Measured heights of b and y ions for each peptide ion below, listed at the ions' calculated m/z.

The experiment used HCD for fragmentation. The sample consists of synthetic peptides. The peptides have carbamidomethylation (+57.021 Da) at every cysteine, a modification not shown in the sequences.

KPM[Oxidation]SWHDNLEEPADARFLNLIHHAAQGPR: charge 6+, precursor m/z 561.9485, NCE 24
175.119:18 y1+
226.155:10 b2+
264.648:8 y5++
272.172:23 y2+
291.819:11 y8+++
300.167:8 y6++
329.193:105 y3+
329.514:16 y9+++
367.209:22 y10+++
368.696:52 y7++
392.184:27 b6++
418.857:41 b10+++
437.226:316 y8++
449.697:42 b7++
457.252:100 y4+
461.871:42 b11+++
493.768:178 y9++
506.719:188 b8++
517.901:23 b13+++
528.289:34 y5+
543.974:12 y14+++
563.261:496 b9++
567.653:169 y15+++
599.326:61 y6+
605.996:595 y16+++
607.331:78 y11++
627.782:618 b10++
629.675:203 y17+++
662.026:999 y18+++
680.979:37 b17+++
692.304:781 b11++
705.040:87 y19+++
718.674:47 b18+++
736.385:70 y7+
748.054:36 y20+++
756.688:145 b19+++
794.383:49 b20+++
833.862:75 b14++
873.444:16 y8+
992.535:13 y18++

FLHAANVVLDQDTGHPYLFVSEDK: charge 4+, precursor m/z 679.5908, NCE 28
147.113:58 y1+
261.160:34 b2+
262.140:79 y2+
327.672:21 b6++
377.206:151 b7++
398.219:35 b3+
426.740:95 b8++
478.214:109 y4+
540.271:55 b15+++
549.279:24 y9++
577.283:64 y5+
617.809:30 y10++
621.964:68 y16+++
646.320:47 y11++
654.336:245 b6+
662.338:30 b12++
696.843:119 y12++
724.351:80 y6+
753.404:999 b7+
818.386:187 y14++
819.068:37 y22+++
837.435:41 y7+
852.473:303 b8+
875.900:716 y15++
932.442:806 y16++
981.976:92 y17++
1097.551:196 y9+

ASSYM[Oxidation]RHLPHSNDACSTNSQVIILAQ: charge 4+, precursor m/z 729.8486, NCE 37
147.076:999 y1+
218.114:473 y2+
331.198:74 y3+
444.282:50 y4+
504.893:127 b13+++
598.785:49 b10++
682.623:37 b18+++
699.323:43 b12++
711.634:225 b19+++
712.308:200 b6+
754.320:31 b20+++
756.836:250 b13++
792.355:297 b14++
849.367:100 b7+
872.370:217 b15++
915.886:105 b16++
962.451:401 b8+
966.410:122 b17++
1023.431:169 b18++
1066.947:101 b19++
1130.977:131 b20++
1180.511:96 b21++
1196.563:40 b10+

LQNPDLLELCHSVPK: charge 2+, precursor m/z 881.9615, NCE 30
147.113:508 y1+
242.150:999 b2+
244.166:999 y2+
356.193:409 b3+
704.369:416 y12++
727.356:141 y6+
761.390:171 y13++
840.440:187 y7+
969.482:202 y8+
1082.566:447 y9+
1195.650:149 y10+
1407.730:953 y12+
1521.773:152 y13+

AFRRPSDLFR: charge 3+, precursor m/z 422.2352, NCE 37
175.119:466 y1+
218.139:5 y3++
219.113:39 b2+
266.161:97 b4++
314.688:17 b5++
322.187:189 y2+
358.204:24 b6++
367.695:27 y6++
375.214:47 b3+
415.717:999 b7++
435.271:520 y3+
445.746:96 y7++
472.259:93 b8++
523.796:10 y8++
531.315:12 b4+
545.793:26 b9++
550.298:136 y4+
637.330:138 y5+
715.400:9 b6+
734.383:264 y6+
830.427:16 b7+
943.511:4 b8+

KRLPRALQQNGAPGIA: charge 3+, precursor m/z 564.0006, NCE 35
203.139:85 y2+
260.160:15 y3+
285.203:13 b2+
357.213:232 y4+
398.287:8 b3+
418.285:5 b7++
482.314:14 b8++
485.272:4 y6+
546.343:21 b9++
603.365:30 b10++
631.876:264 b11++
667.394:790 b12++
744.431:999 b14++
800.973:31 b15++

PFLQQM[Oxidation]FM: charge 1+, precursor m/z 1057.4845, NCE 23
245.128:44 b2+
297.127:55 y2+
358.213:70 b3+
444.162:79 y3+
486.271:342 b4+
572.221:374 y4+
614.330:603 b5+
700.279:326 y5+
761.365:701 b6+
813.363:339 y6+
908.433:999 b7+
960.432:52 y7+